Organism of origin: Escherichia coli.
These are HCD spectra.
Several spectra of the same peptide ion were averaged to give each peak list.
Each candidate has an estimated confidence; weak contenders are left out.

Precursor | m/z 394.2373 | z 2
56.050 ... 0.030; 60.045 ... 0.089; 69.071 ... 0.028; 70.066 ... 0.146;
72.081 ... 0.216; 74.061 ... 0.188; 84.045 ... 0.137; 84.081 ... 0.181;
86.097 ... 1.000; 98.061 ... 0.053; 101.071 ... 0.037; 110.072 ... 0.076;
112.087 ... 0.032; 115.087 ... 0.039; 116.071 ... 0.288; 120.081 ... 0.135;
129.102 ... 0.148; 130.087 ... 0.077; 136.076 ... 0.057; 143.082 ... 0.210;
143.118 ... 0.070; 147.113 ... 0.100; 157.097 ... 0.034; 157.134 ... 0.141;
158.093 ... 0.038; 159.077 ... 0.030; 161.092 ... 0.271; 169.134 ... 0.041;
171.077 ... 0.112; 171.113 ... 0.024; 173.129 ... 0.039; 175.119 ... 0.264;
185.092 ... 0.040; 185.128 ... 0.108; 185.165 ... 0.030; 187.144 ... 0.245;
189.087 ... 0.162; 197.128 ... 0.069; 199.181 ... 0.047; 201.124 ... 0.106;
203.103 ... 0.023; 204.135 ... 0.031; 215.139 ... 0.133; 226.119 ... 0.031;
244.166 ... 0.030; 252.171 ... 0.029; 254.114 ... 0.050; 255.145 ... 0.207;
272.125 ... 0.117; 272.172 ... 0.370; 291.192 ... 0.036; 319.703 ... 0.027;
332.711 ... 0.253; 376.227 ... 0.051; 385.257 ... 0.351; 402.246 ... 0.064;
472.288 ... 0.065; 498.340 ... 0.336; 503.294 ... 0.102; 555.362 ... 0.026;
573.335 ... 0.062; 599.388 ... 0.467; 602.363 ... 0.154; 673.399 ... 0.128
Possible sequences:
* STTLIPR (confidence 0.60)
* STTIIPR (confidence 0.35)
Peak identities (top candidate):
175.119: y1
272.172: y2
385.257: y3
498.340: y4
599.388: y5
189.087: b2
158.093: y1-17
255.145: y2-17
291.192: y5-18^2+
171.077: b2-18
272.125: b3-18
60.045: a1
161.092: a2
185.092: TT-18 internal
187.144: TL-28 internal
197.128: TL-18 internal
203.103: TT internal
215.139: TL internal
70.066: imm(P)
74.061: imm(T)
86.097: imm(L/I)
112.087: imm(R-17)